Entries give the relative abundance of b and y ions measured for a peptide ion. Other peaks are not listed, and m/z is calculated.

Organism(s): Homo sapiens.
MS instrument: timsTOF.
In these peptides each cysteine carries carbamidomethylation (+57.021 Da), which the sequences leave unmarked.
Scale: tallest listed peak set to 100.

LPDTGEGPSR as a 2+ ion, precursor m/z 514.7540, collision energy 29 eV
'262.151','20' y2
'326.171','41' b3
'359.204','56' y3
'416.225','31' y4
'427.219','48' b4
'484.240','29' b5
'545.268','82' y5
'602.289','34' y6
'613.283','20' b6
'670.304','13' b7
'703.337','42' y7
'767.357','17' b8
'818.364','100' y8
'854.389','16' b9
'915.417','16' y9

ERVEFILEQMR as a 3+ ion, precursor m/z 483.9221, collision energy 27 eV
'306.159','40' y2
'434.218','18' y3
'514.262','63' b4
'563.261','56' y4
'661.330','100' b5
'676.345','37' y5
'774.414','25' b6
'789.429','12' y6
'887.499','21' b7

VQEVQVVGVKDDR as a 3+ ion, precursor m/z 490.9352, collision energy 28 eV
'228.134','48' b2
'290.146','100' y2
'357.177','54' b3
'405.173','57' y3
'456.245','46' b4
'508.280','63' y9(2+)
'533.268','52' y4
'557.814','68' y10(2+)
'584.304','23' b5
'622.336','91' y11(2+)
'632.336','46' y5
'683.372','88' b6
'686.365','48' y12(2+)
'689.358','92' y6
'788.426','45' y7
'887.495','46' y8
'1015.553','51' y9

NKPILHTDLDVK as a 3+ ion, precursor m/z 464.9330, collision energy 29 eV
'243.145','30' b2
'246.181','39' y2
'361.208','47' y3
'402.740','19' b7(2+)
'414.217','58' y7(2+)
'453.282','29' b4
'460.253','28' b8(2+)
'470.759','45' y8(2+)
'474.292','18' y4
'566.366','10' b5
'574.309','40' b10(2+)
'575.827','100' y10(2+)
'589.319','17' y5
'639.874','58' y11(2+)
'690.367','83' y6
'703.425','27' b6
'827.426','20' y7
'919.500','13' b8
'940.510','21' y8
'1053.594','13' y9
'1147.611','26' b10

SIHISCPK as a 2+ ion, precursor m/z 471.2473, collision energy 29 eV
'201.123','82' b2
'244.166','63' y2
'338.182','60' b3
'404.196','37' y3
'451.266','55' b4
'491.228','100' y4
'538.298','28' b5
'604.312','64' y5
'698.329','33' b6
'741.371','51' y6
'795.382','20' b7
'854.455','45' y7

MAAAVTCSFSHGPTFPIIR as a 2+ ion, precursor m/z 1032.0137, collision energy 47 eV
'274.122','96' b3
'345.159','80' b4
'444.228','37' b5
'498.340','51' y4
'545.275','100' b6
'645.408','51' y5
'843.509','100' y7
'900.530','78' y8
'939.406','73' b9
'1124.621','41' y10